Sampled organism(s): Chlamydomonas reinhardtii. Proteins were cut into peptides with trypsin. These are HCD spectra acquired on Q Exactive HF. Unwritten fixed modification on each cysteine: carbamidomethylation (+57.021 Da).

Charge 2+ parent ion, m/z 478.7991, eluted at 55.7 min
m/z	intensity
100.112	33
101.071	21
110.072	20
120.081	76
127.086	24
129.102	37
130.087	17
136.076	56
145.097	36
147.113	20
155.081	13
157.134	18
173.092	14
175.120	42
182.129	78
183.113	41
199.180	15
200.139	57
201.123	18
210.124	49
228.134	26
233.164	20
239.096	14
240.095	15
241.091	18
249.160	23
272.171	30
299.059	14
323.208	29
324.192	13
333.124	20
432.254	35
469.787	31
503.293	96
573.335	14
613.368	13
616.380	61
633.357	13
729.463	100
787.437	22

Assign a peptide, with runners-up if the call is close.
QVLLAAVSR, probability 99%

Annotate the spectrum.
- y7, 729.463
- y5, 503.293
- y6, 616.380
- a2, 200.139
- b2-18, 210.124
- y1, 175.120
- y4, 432.254
- parent-18^2, 469.787
- b3-18, 323.208
- b2, 228.134
- a1, 101.071
- b3-17, 324.192